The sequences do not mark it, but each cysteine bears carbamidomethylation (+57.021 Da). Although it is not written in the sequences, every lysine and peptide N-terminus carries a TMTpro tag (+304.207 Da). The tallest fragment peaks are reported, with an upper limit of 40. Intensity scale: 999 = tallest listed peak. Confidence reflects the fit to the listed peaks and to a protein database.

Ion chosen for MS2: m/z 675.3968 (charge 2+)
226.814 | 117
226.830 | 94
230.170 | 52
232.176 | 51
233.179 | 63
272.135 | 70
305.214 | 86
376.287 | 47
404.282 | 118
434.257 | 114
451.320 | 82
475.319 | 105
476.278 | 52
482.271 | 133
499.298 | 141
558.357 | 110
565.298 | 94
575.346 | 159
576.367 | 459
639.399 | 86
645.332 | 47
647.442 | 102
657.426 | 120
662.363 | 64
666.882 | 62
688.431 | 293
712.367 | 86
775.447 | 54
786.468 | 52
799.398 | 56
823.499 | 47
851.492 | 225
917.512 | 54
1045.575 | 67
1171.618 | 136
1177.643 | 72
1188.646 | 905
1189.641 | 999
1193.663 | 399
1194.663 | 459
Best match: GGGVLYPINR (90%)
Modifications: only the fixed ones
Chemical formula: C55[13C]7H101N15[15N]2O16
Explained intensity: 22%
Cleavages seen: 4 of 9
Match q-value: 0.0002
Protein match: 2-oxoglutarate/malate translocator (Bd1887, Q6MLW6)
Position in protein: 153-162
Measured neutral mass: 1348.779 Da
Residues the ladder does not order: G1-G3, P7-R10
Identified fragments:
mz,ion
688.431,b5
851.492,b6
575.346,b4
499.298,y4
482.271,y4-NH3
305.214,tag ion
272.135,y2-NH3
662.363,y5
666.882,precursor-NH3++
775.447,y6
476.278,b3
823.499,a6
645.332,y5-NH3

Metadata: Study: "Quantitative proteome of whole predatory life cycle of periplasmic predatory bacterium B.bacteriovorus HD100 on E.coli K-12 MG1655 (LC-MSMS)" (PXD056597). Source species: Bdellovibrio bacteriovorus HD100. Sample details: strain: HD100 and K-12 MG1655; material: cell pellet; genotype: wild type; medium: Ca/HEPES buffer. Protease: trypsin. For these measurements the instrument was Orbitrap Fusion Lumos.